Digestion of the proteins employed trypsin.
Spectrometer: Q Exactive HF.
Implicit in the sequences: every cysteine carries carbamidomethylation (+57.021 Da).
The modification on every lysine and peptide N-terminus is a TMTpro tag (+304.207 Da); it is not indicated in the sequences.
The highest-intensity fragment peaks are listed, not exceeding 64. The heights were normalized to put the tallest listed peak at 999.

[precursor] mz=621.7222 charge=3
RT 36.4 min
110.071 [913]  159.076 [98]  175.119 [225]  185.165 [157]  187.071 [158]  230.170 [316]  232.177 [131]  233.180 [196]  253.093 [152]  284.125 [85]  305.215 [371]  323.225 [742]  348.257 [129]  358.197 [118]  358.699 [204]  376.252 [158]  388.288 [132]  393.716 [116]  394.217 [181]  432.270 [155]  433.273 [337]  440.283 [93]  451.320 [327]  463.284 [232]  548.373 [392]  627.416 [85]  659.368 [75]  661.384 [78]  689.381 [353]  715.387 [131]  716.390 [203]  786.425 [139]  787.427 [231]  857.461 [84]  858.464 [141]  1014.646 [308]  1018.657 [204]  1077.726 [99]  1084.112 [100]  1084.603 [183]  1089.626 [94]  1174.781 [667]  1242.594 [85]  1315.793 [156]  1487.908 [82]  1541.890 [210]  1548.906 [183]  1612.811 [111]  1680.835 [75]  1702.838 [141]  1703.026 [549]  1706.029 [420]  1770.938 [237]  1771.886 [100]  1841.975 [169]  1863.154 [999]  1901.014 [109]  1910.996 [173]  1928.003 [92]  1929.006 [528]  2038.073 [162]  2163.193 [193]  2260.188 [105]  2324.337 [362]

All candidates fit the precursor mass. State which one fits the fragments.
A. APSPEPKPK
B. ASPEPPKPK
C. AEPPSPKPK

B.

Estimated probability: 99%
Peak assignments: {"1863.154": "precursor+", "1174.781": "y5+", "548.373": "y2+", "305.215": "tag ion", "689.381": "b4+", "451.320": "y1+", "463.284": "b2+", "376.252": "b1+", "1315.793": "b7+", "786.425": "b5+", "348.257": "a1+", "1077.726": "y4+", "1487.908": "y8+", "661.384": "a4+"}